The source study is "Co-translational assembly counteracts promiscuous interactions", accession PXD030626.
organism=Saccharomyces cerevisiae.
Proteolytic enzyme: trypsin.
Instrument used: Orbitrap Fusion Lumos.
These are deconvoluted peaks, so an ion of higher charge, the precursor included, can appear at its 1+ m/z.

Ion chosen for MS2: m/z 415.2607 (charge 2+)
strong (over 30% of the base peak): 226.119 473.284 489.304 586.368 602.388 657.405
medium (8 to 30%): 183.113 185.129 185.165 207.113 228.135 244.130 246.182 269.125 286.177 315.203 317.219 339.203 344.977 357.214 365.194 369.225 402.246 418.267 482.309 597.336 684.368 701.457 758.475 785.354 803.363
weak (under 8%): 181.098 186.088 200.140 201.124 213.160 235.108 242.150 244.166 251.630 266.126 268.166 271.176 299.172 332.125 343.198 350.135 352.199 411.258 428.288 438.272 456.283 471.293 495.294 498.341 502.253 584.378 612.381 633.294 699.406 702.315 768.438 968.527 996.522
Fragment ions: 200.140 a3, 201.124 y4-NH3 2+, 226.119 internal ATA-H2O, 228.135 b3, 244.130 internal ATA, 246.182 y2, 268.166 internal LAT-H2O, 286.177 internal LAT, 317.219 y3, 343.198 internal ATAV, 357.214 internal LATA, 418.267 y4, 471.293 y5-H2O, 489.304 y5, 495.294 b6-H2O, 584.378 y6-H2O, 602.388 y6, 701.457 y7, 758.475 y8
Peptide call: AGVLATAVK (confident, 99%)
Molecular formula: C37H68N10O11
Precursor mass error: -0.1 ppm
Bond coverage: 7 of 8
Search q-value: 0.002
Species: Saccharomyces cerevisiae
Neutral mass: 828.507 Da
Stretches of unproven order: V8-K9